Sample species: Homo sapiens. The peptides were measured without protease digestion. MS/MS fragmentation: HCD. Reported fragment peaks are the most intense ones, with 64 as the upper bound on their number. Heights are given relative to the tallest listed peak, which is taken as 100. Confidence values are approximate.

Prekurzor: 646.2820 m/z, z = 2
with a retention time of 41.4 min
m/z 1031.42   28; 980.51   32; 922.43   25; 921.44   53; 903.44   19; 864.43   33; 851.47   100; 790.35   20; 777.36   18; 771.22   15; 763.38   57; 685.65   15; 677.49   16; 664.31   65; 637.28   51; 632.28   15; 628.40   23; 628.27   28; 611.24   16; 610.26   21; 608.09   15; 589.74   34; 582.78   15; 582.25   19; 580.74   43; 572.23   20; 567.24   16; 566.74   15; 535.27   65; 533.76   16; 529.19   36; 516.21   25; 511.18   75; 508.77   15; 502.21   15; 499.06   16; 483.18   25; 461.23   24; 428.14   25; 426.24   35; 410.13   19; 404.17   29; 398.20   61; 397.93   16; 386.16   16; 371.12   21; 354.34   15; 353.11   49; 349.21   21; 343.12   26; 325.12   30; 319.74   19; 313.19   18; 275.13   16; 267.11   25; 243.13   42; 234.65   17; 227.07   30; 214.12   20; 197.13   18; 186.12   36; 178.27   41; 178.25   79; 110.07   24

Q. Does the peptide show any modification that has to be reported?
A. Yes. Reportable: cyclisation to pyroglutamate on the N-terminus.

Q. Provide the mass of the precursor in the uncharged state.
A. Using (m/z − 1.00728) × 2, the mass is 1290.549 Da.

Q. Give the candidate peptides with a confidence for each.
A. (-17.03)-QDGSGTVEHHEL
Estimated confidence: near certain

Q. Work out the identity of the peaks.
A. {"imm(H)": 110.07, "b2": 227.07, "y2-18": 243.13, "internal EH": 267.11, "internal HH": 275.13, "a4": 343.12, "b4-18": 353.11, "b4": 371.12, "internal EHH-18": 386.16, "y3": 398.20, "internal EHH": 404.17, "b5-18": 410.13, "b5": 428.14, "y8^2": 461.23, "b6-18": 511.18, "b10^2": 516.21, "b6": 529.19, "y4": 535.27, "b11-17^2": 572.23, "b11^2": 580.74, "b7-18": 610.26, "b7": 628.27, "precursor-18^2": 637.28, "y5": 664.31, "y6": 763.38, "y7": 864.43, "y8-18": 903.44, "y8": 921.44, "b10": 1031.42}